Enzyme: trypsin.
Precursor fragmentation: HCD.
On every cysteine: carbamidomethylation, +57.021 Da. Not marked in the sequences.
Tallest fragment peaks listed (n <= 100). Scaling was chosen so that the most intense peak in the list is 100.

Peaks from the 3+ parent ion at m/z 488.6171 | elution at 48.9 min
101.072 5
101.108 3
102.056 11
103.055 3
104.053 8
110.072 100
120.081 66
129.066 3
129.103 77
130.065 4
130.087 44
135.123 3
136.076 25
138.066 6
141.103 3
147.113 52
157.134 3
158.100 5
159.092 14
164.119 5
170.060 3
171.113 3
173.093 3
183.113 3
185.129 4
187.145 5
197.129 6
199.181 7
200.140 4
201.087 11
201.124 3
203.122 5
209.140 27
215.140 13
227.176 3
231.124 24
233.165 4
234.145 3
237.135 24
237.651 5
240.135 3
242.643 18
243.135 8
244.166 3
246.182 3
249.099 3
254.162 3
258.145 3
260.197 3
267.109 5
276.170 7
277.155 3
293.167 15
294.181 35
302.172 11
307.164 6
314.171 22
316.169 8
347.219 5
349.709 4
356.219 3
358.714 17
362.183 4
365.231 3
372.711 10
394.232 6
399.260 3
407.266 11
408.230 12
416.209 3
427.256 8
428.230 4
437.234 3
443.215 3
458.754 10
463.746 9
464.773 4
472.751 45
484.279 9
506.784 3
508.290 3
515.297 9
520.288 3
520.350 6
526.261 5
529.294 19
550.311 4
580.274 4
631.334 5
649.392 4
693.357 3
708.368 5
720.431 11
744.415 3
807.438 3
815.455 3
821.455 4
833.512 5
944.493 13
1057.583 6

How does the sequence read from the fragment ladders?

The 3+ precursor ion, m/z 488.6171, has neutral mass 1462.829 Da.

y ladder, read from the C-terminal end, beginning with water plus a proton (19.018):
y1 147.113: +128.095 = K
y2 294.181: +147.068 = F
y3 407.266: +113.085 = L/I
y4 520.350: +113.084 = L/I
y5 649.392: +129.042 = E
y6 720.431: +71.039 = A
y7 833.512: +113.081 = L/I
Subtracting the last y ion from MH+: 630.32 = an unassigned stretch

b ions: N-terminus first, starting mass one proton (1.007):
b2 237.135: +236.128 = a mass that would fit H + V
b3 365.231: +128.096 = K
b5 631.334: +266.103 = a mass that would fit E + H
b6 744.415: +113.081 = L/I
b7 815.455: +71.040 = A
b8 944.493: +129.038 = E
b9 1057.583: +113.090 = L/I
The whole peptide (MH+ - H2O) lies 388.24 above the last b ion, matching an unassigned stretch

Combined: [gap 236.128]K[gap 266.103]LAELLFK. These steps give only the mass of each gap. Each L may be isoleucine.

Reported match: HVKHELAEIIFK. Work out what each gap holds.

236.128 = HV (calculated 236.127)
266.103 = HE (calculated 266.102)
Its calculated mass is 1462.830 Da, and the precursor gives 1462.829.

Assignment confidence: secure, 99%
Peak assignments: 147.113 is y1 +K, 294.181 is y2 +F, 407.266 is y3 +I, 520.350 is y4 +I, 649.392 is y5 +E, 720.431 is y6 +A, 833.512 is y7 +L, 550.311 is y9^2 +HE, 237.135 is b2 +HV, 365.231 is b3 +K, 631.334 is b5 +HE, 316.169 is b5^2, 744.415 is b6 +L, 372.711 is b6^2, 815.455 is b7 +A, 408.230 is b7^2, 944.493 is b8 +E, 472.751 is b8^2, 1057.583 is b9 +I, 529.294 is b9^2, 129.103 is y1-18, 130.087 is y1-17, 276.170 is y2-18, 277.155 is y2-17, 347.219 is b3-18, 484.279 is b4-18, 242.643 is b4-18^2, 243.135 is b4-17^2, 307.164 is b5-18^2, 463.746 is b8-18^2, 520.288 is b9-18^2, 209.140 is a2, 157.134 is LA-28 internal, 173.093 is AE-28 internal, 185.129 is LA internal, 199.181 is II-28 internal, 201.087 is AE internal, 227.176 is II internal, 249.099 is HE-18 internal, 267.109 is HE internal, 314.171 is ELA internal, 356.219 is EII internal, 427.256 is LAEI internal, 443.215 is ELAE internal, 508.290 is KHEL internal, 101.108 is K immonium, 102.056 is E immonium, 110.072 is H immonium, 120.081 is F immonium